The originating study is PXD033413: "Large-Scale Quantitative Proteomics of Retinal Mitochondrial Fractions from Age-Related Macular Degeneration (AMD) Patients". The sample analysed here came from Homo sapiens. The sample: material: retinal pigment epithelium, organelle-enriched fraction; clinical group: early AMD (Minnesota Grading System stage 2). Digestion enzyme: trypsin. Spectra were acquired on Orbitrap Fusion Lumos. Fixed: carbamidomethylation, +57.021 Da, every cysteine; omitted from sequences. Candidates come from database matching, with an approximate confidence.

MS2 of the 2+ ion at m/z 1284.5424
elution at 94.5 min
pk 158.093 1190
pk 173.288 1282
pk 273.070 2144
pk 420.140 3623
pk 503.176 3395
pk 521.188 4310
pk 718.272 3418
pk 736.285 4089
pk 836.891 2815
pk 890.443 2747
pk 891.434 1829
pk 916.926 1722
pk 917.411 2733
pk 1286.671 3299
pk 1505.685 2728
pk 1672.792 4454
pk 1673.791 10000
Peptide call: [Formyl]-DEFTNTCPADQEIEHAYSDVAK [0.40]
Neutral mass: 2567.070 Da
Peak annotations: 273.070 -> b2; 420.140 -> b3; 503.176 -> b4-H2O; 521.188 -> b4; 718.272 -> b6-H2O; 736.285 -> b6; 836.891 -> y15²⁺; 890.443 -> y8; 916.926 -> y16²⁺; 1672.792 -> y15